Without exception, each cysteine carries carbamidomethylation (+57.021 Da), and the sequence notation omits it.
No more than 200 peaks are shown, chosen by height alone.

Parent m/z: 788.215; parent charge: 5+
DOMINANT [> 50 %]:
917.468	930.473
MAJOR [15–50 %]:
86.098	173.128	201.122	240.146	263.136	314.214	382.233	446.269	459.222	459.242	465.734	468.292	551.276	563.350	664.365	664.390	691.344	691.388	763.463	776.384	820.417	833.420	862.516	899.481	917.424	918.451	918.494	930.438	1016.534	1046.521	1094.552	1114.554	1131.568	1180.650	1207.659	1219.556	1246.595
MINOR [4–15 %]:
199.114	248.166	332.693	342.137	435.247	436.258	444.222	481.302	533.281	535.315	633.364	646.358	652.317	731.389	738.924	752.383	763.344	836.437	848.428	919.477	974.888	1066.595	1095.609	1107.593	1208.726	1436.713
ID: SIKPTHVVVTLEDGIIGCIHASHILDDVPEGTSPTTK
P(correct): 90%
Modifications: only the fixed ones | Chemical formula: C172H282N46O57S | Intensity explained: 39% | Cleavages seen: 13 of 36 | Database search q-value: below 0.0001 | Protein's organism: Homo sapiens
Marked peaks: 248.166 = y2 +TK, 446.269 = y4 +PT, 820.417 = y8, 917.468 = y9 +P, 459.242 = y9++, 1016.534 = y10 +V, 1131.568 = y11 +D, 1246.595 = y12 +D, 201.122 = b2 +SI, 664.390 = b6, 332.693 = b6++, 763.463 = b7 +V, 382.233 = b7++, 862.516 = b8 +V, 481.302 = b9++ +V, 738.924 = b14++, 1114.554 = y11-NH3, 646.358 = b6-H2O, 173.128 = a2, 314.214 = internal VTL, 86.098 = imm L/I

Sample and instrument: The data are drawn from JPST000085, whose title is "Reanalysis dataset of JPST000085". Species sampled: Homo sapiens. iPSC (585A1) protein digest analysed without prefractionation on a 2-m monolithic silica C18 capillary column, TripleTOF 5600; searched with ProteinPilot, X!Tandem and Comet against UniProt/Swiss-Prot human, 1% FDR. Experimental condition: strain: 585A1 induced pluripotent stem cell line; material: cells. The protease used was trypsin. Analysis was carried out on TripleTOF 5600.